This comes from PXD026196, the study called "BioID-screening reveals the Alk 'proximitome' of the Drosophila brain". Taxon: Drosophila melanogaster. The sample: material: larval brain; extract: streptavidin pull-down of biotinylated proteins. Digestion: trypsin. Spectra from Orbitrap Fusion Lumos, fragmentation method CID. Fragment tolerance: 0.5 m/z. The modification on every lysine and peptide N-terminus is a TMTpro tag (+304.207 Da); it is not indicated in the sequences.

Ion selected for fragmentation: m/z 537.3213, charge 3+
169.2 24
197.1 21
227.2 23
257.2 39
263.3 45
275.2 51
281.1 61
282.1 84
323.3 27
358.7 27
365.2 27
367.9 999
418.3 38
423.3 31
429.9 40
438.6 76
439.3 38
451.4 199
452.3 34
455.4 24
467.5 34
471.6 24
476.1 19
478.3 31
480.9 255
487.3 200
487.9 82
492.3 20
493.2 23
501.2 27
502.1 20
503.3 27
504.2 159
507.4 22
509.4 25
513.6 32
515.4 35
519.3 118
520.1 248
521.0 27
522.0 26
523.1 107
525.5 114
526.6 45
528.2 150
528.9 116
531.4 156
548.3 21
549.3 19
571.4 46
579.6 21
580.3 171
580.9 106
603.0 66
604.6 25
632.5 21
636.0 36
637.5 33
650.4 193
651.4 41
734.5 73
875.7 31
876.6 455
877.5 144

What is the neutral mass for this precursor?
1608.942 Da. Working: subtract the proton mass 1.00728 from the m/z, then multiply by 3.

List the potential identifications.
LMTPEPVSK (confident)

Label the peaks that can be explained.
367.9 y4++; 418.3 b1+; 451.4 y1+; 452.3 y1+ M+1; 480.9 y6++; 487.3 b6++; 580.3 b8++; 632.5 b3-H2O+; 637.5 y3+; 650.4 b3+; 651.4 b3+ M+1; 734.5 y4+; 876.6 b5+; 877.5 b5+ M+1

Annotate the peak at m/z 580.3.
The signal at m/z 580.3 is annotated b8++: the first 8 residues (LMTPEPVS), charge 2+.